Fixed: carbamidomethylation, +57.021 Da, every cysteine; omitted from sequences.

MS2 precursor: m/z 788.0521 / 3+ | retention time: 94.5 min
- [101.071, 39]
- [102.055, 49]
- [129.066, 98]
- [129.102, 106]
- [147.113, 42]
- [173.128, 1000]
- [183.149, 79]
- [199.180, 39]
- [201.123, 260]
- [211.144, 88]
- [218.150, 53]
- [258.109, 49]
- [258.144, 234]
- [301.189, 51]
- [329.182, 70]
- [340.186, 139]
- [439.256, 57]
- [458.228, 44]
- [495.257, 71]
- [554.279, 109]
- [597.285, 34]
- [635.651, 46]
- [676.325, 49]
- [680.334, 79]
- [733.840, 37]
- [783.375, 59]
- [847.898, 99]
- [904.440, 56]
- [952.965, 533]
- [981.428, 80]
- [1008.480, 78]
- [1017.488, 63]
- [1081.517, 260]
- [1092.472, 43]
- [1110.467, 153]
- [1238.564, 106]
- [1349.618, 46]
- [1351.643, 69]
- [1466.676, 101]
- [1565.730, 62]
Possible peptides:
1) SLGAEPLEVDLKES[+27.9949]GEGQGGYAK | 85%
Chemical formula: C101H160N26O39; Precursor mass error: +0.4 ppm; Matched intensity: 96%; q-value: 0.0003; Observed mass: 2361.134 Da
Peak labels: {"101.071": "imm. Q", "102.055": "imm. E", "129.066": "int. GA", "129.102": "y1-H2O", "147.113": "y1", "173.128": "a2", "183.149": "int. PL-CO", "201.123": "b2", "211.144": "int. PL", "218.150": "y2", "258.109": "int. GAE", "258.144": "b3", "301.189": "a4", "329.182": "b4", "340.186": "int. EPL", "439.256": "int. PLEV", "458.228": "b5", "495.257": "y5", "554.279": "int. PLEVD", "676.325": "y13^2", "680.334": "y7", "733.840": "y14^2", "783.375": "y15^2", "847.898": "y16^2", "904.440": "y17^2", "952.965": "y18^2", "981.428": "y10", "1008.480": "y19-H2O^2", "1017.488": "y19^2", "1081.517": "y21^2", "1110.467": "y11", "1238.564": "y12", "1351.643": "y13", "1466.676": "y14", "1565.730": "y15"}

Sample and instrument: Organism(s): Mus musculus. Sample details: genotype: wild type; material: heart; extract: integral membrane fraction (carbonate-extracted); time: adult. Enzymatic digestion was performed using trypsin.